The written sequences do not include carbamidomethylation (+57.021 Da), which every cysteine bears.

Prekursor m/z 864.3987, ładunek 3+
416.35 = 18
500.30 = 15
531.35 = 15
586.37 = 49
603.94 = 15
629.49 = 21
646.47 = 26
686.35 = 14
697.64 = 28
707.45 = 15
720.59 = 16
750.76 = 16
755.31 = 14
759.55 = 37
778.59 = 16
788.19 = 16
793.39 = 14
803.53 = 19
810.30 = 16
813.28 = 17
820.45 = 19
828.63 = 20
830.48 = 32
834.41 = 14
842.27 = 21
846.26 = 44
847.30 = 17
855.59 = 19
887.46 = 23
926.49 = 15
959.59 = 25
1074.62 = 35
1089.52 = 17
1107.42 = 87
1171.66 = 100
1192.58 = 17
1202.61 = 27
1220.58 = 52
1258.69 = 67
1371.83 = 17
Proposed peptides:
* YGPGMGQDDADIISPDEAIDDGLVK (0.90)
Modifications: none
Intensity explained: 56%
Cleavages seen: 10 of 24
Stretches of unproven order: Y1-D11, A18-I19, G22-K25
Fragment annotation: y4 (416.35); y5 (531.35); y11++ (586.37); y6 (646.47); y13++ (686.35); y7 or b15++ (759.55); y8 (830.48); y9 (959.59); y10 (1074.62); b11-H2O (1089.52); b11 (1107.42); y11 (1171.66); b12 (1220.58); y12 (1258.69); y13 (1371.83)

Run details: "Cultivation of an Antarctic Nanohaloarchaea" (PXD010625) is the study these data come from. Conditions of this sample: run type: fraction series; organism: Candidatus Nanohaloarchaeum antarcticus with Halorubrum lacusprofundi (enrichment co-culture); material: cells (whole cell protein extract); extract: SDS-PAGE gel slice, in-gel trypsin digest; fraction: gel slice 175-315 kDa. The protein sample was treated with trypsin for digestion. The mass spectrometer used for acquisition was Orbitrap Fusion Lumos. Fragment m/z values are accurate only to about 0.5.